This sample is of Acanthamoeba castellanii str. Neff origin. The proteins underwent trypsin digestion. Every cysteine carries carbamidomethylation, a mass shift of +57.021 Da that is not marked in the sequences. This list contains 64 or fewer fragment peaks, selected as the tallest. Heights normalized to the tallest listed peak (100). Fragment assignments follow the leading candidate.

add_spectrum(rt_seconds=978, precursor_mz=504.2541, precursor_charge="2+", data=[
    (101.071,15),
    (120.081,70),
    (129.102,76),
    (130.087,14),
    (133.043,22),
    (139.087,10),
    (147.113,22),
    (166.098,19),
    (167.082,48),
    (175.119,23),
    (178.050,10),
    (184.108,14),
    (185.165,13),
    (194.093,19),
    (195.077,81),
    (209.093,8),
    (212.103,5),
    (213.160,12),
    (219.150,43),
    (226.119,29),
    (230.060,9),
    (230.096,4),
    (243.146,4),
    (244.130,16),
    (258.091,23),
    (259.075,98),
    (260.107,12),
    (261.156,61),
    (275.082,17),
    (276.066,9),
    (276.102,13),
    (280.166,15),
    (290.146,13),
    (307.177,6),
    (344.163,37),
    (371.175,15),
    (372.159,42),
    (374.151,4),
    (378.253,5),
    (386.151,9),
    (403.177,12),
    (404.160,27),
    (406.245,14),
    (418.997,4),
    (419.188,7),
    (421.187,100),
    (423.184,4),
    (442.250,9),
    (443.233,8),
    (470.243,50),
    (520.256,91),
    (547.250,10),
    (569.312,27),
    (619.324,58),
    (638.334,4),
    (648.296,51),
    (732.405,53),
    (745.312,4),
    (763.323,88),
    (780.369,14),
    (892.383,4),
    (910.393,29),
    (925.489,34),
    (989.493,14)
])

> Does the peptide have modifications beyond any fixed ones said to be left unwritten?
Yes, modified as follows: oxidation on M2.

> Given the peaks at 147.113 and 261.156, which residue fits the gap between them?
The gap comes to 114.043. The residue that fits is asparagine (N), residue mass 114.043.

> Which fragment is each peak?
147.113 (y1 +K) | 261.156 (y2 +N) | 421.187 (y3 +C) | 520.256 (y4 +V) | 619.324 (y5 +V) | 732.405 (y6 +I) | 276.102 (b2 +QM(+15.99)) | 129.102 (y1-H2O) | 130.087 (y1-NH3) | 243.146 (y2-H2O) | 244.130 (y2-NH3) | 403.177 (y3-H2O) | 404.160 (y3-NH3) | 212.103 (b2-CH4SO) | 258.091 (b2-H2O) | 259.075 (b2-NH3) | 371.175 (b3-H2O) | 372.159 (b3-NH3) | 470.243 (b4-H2O) | 569.312 (b5-H2O) | 101.071 (a1) | 185.165 (int IV-CO) | 213.160 (int IV) | 260.107 (int VC) | 275.082 (int CN) | 374.151 (int VCN) | 133.043 (C(cam) immonium)

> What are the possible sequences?
QM(+15.99)IVVCNK (almost certain)

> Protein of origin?
Elongation factor 1-alpha, putative (ACA1_200430, L8H5K2), residues 158 to 165 (not unique: other genes encoding it, 1).

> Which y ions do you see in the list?
y1, y2, y3, y4, y5 and y6.

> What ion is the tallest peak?
m/z 421.187 is identified as y3, representing the last 3 residues (CNK), charge 1+.

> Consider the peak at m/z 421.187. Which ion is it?
The ion observed at m/z 421.187 is y3. It represents the last 3 residues (CNK), charge 1+.